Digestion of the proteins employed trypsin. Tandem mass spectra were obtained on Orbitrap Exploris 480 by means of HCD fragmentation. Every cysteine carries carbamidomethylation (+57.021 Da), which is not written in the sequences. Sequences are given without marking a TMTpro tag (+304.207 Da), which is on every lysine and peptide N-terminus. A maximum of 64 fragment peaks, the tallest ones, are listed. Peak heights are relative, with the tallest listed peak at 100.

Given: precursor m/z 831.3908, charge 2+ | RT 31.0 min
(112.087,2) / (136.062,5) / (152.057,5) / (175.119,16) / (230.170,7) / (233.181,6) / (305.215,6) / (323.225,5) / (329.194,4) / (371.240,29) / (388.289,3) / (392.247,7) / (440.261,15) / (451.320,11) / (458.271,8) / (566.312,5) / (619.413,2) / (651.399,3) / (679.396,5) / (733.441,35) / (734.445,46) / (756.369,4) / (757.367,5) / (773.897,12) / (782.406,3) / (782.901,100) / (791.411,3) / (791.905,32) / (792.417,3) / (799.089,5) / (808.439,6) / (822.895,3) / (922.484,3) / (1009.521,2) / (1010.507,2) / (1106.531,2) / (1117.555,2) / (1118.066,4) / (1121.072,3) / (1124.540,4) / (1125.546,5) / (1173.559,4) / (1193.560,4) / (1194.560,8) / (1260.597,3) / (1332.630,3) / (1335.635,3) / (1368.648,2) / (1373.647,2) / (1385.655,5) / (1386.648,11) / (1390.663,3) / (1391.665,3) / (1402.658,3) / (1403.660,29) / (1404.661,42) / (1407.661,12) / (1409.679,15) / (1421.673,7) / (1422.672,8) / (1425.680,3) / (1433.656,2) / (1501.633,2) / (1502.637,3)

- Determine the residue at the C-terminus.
  R = arginine.

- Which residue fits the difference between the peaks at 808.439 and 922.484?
  Difference 114.045, in line with asparagine (N) (residue mass 114.043).

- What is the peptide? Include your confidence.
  {"SSSIENSDS[Phospho]PVR": 0.99}

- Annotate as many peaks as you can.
  R-NH3 immonium: 112.09
y1: 175.12
whole tag: 305.22
y3: 371.24
b1: 392.25
y4-H3PO4: 440.26
b3: 566.31
a4: 651.40
b4: 679.40
y7-H3PO4: 756.37
parent-H3PO4++: 782.41
b5: 808.44
b6: 922.48
b7: 1009.52
b8-H2O: 1106.53
b8: 1124.54
b8 M+1: 1125.55
b9-H3PO4: 1193.56

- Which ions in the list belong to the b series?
  b1, b3, b4, b5, b6, b7 and b8.